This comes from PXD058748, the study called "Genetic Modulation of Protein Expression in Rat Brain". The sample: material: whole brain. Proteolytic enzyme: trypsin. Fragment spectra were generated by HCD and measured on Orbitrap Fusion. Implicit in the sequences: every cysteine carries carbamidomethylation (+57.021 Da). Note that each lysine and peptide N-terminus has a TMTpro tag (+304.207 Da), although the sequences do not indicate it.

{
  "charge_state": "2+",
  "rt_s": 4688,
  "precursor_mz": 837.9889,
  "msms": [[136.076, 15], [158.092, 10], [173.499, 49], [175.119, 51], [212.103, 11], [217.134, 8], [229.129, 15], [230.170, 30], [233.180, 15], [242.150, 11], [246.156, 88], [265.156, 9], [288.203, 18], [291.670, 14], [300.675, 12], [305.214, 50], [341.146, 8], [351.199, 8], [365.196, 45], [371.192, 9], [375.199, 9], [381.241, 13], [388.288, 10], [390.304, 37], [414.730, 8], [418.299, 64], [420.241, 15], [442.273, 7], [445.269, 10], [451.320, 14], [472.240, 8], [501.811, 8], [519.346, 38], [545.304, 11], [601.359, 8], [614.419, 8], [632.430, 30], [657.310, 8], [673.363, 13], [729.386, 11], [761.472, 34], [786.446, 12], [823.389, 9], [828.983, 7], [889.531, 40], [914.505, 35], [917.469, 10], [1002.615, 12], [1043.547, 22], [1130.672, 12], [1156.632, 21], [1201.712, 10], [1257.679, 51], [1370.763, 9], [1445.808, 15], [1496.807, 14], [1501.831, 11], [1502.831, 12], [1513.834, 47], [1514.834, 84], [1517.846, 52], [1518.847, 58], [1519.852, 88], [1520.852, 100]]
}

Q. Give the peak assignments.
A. 246.156 [y2], 418.299 [b1], 1257.679 [y11], 175.119 [y1], 305.214 [intact tag], 889.531 [b5], 519.346 [b2], 390.304 [a1], 914.505 [y8], 761.472 [b4], 632.430 [b3], 1043.547 [y9], 1156.632 [y10], 229.129 [y2-NH3], 673.363 [y6], 1002.615 [b6], 786.446 [y7], 1130.672 [b7], 545.304 [y5], 242.150 [int. QL], 1201.712 [b8], 158.092 [y1-NH3], 375.199 [y3], 371.192 [int. LEQ], 472.240 [int. TLEQ], 614.419 [b3-H2O], 828.983 [precursor-H2O^2]

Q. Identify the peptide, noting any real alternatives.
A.
- LTLEQLQAVEAR, 0.99

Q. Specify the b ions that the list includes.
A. b1, b2, b3, b4, b5, b6, b7 and b8.

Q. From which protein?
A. U8 snoRNA-decapping enzyme (Nudt16, G3V7P6), residues 138 to 149 (not unique: other genes encoding it, 1).

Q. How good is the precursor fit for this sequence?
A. By calculation the m/z is 837.9891, which means an error of -0.3 ppm.